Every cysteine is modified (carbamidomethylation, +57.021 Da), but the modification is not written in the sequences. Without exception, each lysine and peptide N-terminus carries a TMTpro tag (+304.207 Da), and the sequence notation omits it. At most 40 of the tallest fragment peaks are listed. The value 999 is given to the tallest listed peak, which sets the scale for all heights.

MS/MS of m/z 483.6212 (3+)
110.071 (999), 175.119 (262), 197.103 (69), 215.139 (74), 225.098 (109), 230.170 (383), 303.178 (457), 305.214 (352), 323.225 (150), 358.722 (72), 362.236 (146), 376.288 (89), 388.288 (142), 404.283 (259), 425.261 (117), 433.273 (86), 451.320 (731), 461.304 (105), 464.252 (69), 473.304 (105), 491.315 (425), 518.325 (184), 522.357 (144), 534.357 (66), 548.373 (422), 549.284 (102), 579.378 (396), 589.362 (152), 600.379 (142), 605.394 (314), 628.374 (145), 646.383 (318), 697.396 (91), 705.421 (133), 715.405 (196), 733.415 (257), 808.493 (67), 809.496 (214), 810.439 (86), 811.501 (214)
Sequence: GVGAGSHGAK
Certainty: 99%
Modifications: only the fixed ones; Molecular formula: C50[13C]14H107N15[15N]4O18; Calculated monoisotopic mass: 1447.8393 Da; Precursor mass error: +1.7 ppm; Backbone bonds with an ion: 9 of 9; Protein match: B-cell CLL/lymphoma 9-like protein (Bcl9l, Q67FY2); Residues: 74-83; Species: Mus musculus; Residues whose order the peaks leave open: none
Peak labels: 110.07 [H immonium]; 197.10 [internal SH-CO]; 225.10 [internal SH]; 305.21 [intact tag]; 358.72 [y4 2+]; 362.24 [b1]; 451.32 [y1]; 461.30 [b2]; 464.25 [b8 2+]; 518.33 [b3]; 522.36 [y2]; 579.38 [y3]; 589.36 [b4]; 628.37 [b5-H2O]; 646.38 [b5]; 705.42 [a6]; 715.41 [b6-H2O]; 733.42 [b6]

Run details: Organism(s): Mus musculus. Experimental condition: material: chondrocytes; extract: total protein (unenriched); fraction: 08. Proteolysis was carried out with trypsin. Instrument used: Orbitrap Fusion Lumos.